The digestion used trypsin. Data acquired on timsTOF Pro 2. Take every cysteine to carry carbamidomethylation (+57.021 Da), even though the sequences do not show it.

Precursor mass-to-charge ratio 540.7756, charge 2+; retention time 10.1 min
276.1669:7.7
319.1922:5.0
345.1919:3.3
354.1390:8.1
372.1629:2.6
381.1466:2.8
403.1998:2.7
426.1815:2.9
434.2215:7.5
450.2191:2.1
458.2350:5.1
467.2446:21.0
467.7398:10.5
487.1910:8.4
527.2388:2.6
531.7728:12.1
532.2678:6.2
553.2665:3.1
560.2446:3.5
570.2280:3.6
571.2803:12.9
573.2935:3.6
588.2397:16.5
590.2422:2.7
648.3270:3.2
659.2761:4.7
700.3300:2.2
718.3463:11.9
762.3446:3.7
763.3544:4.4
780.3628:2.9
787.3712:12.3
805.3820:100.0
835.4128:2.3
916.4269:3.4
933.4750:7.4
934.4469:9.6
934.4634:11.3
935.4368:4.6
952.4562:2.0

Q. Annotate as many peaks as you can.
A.
mz,ion
276.1669,b2
319.1922,y3
345.1919,b3-18
354.1390,internal HDT
372.1629,internal SFH
403.1998,y7(2+)
434.2215,y4
458.2350,y8-18(2+)
467.2446,y8(2+)
487.1910,internal SFHD
531.7728,parent-18(2+)
532.2678,parent-17(2+)
553.2665,y5-18
571.2803,y5
700.3300,y6-18
718.3463,y6
762.3446,b6
787.3712,y7-18
805.3820,y7
916.4269,b8-18
933.4750,y8
934.4469,b8

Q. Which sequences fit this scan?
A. FKSFHDTAK 99%